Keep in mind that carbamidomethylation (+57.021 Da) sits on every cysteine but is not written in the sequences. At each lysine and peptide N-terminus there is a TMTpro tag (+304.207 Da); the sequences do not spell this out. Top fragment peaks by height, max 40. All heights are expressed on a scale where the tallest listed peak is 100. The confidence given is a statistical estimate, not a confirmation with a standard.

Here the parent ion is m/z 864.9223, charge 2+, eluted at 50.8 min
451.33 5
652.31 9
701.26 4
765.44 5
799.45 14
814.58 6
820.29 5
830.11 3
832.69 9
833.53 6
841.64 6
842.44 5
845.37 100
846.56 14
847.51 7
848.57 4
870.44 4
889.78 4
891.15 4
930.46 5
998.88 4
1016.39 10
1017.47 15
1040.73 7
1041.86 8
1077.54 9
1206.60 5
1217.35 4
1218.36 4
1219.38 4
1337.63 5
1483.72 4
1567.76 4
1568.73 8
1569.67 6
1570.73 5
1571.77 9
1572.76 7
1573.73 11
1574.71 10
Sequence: SMEFAPCQVEAR (probable)
Modifications: only the fixed ones
Formula: C67[13C]7H118N18[15N]2O23S2
Theoretical neutral mass: 1727.8296 Da
Precursor mass error: +0.3 ppm
Share of listed intensity explained: 14%
Bonds covered: 5 of 11
Protein match: Nuclear pore membrane glycoprotein 210 (NUP210, Q8TEM1)
Neutral mass: 1727.830 Da
Cleavage: one end was not made by the enzyme
Identified fragments:
799.45	b4
652.31	b3
1077.54	y9
930.46	y8
1206.60	y10
1483.72	b10
870.44	b5

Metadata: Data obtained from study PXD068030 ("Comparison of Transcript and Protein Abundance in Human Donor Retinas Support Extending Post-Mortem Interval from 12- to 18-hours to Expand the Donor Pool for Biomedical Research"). Sample species: Homo sapiens. Sample details: material: retina (macular punch inferior to fovea); mixed in multiplex: post-mortem interval 12 h and 18 h, 7 donors; fraction: high pH fraction 21% acetonitrile. The digestion used trypsin. MS/MS on Orbitrap Eclipse, fragmentation by CID. MS2 resolution: low (0.5 m/z tolerance).